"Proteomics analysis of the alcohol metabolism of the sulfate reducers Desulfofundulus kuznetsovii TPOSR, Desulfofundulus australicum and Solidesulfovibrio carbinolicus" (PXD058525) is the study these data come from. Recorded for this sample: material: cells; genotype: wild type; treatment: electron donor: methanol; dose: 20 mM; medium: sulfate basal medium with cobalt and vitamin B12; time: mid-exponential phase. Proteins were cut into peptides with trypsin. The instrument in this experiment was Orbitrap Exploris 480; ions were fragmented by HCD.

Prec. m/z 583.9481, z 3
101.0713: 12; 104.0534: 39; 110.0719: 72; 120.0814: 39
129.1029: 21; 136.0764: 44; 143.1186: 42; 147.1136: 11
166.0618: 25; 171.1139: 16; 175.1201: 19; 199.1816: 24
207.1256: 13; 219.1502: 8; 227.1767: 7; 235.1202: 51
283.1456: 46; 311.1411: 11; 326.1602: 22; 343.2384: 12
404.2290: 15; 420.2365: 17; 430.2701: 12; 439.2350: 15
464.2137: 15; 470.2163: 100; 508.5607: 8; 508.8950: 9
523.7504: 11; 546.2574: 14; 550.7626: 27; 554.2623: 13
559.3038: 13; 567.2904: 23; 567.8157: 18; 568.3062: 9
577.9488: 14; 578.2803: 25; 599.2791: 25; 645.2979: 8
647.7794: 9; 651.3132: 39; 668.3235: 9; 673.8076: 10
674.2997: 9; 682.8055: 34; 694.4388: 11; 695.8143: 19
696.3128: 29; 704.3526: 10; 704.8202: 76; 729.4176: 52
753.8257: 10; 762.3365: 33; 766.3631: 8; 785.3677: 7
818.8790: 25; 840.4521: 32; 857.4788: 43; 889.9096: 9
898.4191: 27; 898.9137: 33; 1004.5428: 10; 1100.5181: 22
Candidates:
1) ILDPNVLGGEHYGTAR, carrying a calcium ion in place of two protons (+37.947 Da) at an undetermined site: very likely, 90%
From protein: ATP synthase subunit beta (atpD, A0A4P6I4U9)
Residues: 354-369
Neutral mass: 1748.822 Da
Peak annotations:
175.1201,y1
404.2290,y4
567.2904,y5
704.3526,y6
599.2791,y11 2+
704.8202,y13 2+
470.2163,y13 3+
762.3365,y14 2+
508.5607,y14 3+
818.8790,y15 2+
546.2574,y15 3+
227.1767,b2
673.8076,b12 2+
647.7794,y12-NH3 2+
695.8143,y13-H2O 2+
696.3128,y13-NH3 2+
753.8257,y14-NH3 2+
199.1816,a2
577.9488,precursor-H2O 3+
578.2803,precursor-NH3 3+
110.0719,immonium H
136.0764,immonium Y
508.8950,y14 3+ 13C